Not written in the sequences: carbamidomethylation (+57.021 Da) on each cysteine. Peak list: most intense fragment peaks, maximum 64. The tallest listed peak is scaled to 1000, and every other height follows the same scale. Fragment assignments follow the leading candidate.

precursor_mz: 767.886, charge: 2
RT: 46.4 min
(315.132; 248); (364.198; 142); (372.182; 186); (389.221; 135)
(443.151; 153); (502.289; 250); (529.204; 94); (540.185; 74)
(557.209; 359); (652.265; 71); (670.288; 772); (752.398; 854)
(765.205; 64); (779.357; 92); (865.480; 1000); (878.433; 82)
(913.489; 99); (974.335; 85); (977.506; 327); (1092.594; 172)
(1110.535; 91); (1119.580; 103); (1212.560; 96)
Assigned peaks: 389.221 [y3] | 502.289 [y4] | 752.398 [y6] | 865.480 [y7] | 1092.594 [y9] | 443.151 [b4] | 557.209 [b5] | 670.288 [b6] | 372.182 [y3-NH3] | 540.185 [b5-NH3] | 652.265 [b6-H2O] | 315.132 [internal AEN]
Top hit: [Gln->pyro-Glu]-QMAENIISYLQNK
Confidence in the match: 99%
Theoretical neutral mass: 1533.7497 Da
Explained intensity: 77%
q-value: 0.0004
Protein's organism: Arabidopsis thaliana
Residues the ladder does not order: Q1-E4, S8-Y9, Q11-K13

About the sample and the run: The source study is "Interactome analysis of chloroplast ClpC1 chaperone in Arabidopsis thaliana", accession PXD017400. Source organism: Arabidopsis thaliana. Sample details: material: rosette leaf, StrepTactin affinity eluate. Digestion: trypsin. The instrument was Q Exactive.